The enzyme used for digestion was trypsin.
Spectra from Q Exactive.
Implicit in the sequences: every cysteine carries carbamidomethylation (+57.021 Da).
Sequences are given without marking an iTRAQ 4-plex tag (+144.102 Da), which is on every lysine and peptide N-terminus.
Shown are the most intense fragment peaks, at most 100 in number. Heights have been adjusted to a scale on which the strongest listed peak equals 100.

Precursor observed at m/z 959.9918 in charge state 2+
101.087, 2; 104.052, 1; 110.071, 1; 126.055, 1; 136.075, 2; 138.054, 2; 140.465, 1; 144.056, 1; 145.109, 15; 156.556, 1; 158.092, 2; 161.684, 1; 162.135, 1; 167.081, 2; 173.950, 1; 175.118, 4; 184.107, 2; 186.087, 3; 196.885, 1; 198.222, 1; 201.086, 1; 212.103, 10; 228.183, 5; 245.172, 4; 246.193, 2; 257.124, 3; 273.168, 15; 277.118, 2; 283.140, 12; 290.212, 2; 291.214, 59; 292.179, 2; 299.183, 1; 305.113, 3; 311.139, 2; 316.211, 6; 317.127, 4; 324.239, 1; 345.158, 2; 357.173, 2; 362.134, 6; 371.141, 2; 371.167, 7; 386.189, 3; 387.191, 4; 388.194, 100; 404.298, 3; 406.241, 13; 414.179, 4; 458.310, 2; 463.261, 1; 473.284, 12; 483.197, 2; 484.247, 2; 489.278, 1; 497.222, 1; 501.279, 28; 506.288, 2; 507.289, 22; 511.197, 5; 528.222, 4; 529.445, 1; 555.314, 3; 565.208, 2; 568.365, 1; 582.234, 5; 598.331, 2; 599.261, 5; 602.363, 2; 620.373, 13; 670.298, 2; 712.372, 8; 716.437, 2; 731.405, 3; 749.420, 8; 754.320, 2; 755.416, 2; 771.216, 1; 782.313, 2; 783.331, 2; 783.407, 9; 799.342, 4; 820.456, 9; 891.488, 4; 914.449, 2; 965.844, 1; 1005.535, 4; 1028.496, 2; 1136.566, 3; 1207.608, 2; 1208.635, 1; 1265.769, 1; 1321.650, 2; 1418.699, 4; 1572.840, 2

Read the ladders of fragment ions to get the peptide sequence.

Neutral precursor mass: 1917.969 Da, from m/z 959.9918 at charge 2+.

y series, C-terminal end first, starting from the mass of water plus a proton (19.018):
y1 291.214: +272.196 = K(+144.10)
y2 406.241: +115.027 = D
y3 507.289: +101.048 = T
y4 620.373: +113.084 = L/I
y5 749.420: +129.047 = E
y6 820.456: +71.036 = A
y7 891.488: +71.032 = A
y8 1005.535: +114.047 = N
y9 1136.566: +131.031 = M
y10 1207.608: +71.042 = A
y11 1321.650: +114.042 = N
y12 1418.699: +97.049 = P
From the end of the y ladder to the whole peptide (MH+): 500.28 = a gap, not read here

b-ion ladder, read starting at the N-terminus, from a single proton (1.007):
b1 273.168: +272.161 = Q with the terminal +144.10
b2 388.194: +115.026 = D
b3 501.279: +113.085 = L/I
b4 598.331: +97.052 = P
b5 712.372: +114.041 = N
b6 783.407: +71.035 = A
b7 914.449: +131.042 = M
b8 1028.496: +114.047 = N

We match the spectrum to QDLPNAMNAAEITDK, calculated mass 1917.971 Da. Telling L from I takes more than these masses.

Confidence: 99%
Marked peaks: M immonium at 104.052, intact tag at 145.109, int. NA-CO at 158.092, int. PN-CO at 184.107, int. NA at 186.087, int. AE at 201.086, int. PN at 212.103, a1 at 245.172, int. NAA at 257.124, b1 at 273.168, int. PNA at 283.140, y1 at 291.214, int. NAM at 317.127, b2-NH3 at 371.167, b2 at 388.194, y2 at 406.241, int. PNAM at 414.179, a3 at 473.284, b3-NH3 at 484.247, y3-H2O at 489.278, b3 at 501.279, y3 at 507.289, int. PNAMN at 528.222, b4 at 598.331, int. PNAMNA at 599.261, y4-H2O at 602.363, y4 at 620.373, b5 at 712.372, y5-H2O at 731.405, y5 at 749.420, a6 at 755.416, b6 at 783.407, y6 at 820.456, y7 at 891.488, b7 at 914.449, y8 at 1005.535, b8 at 1028.496, y9 at 1136.566, y10 at 1207.608, y11 at 1321.650, y12 at 1418.699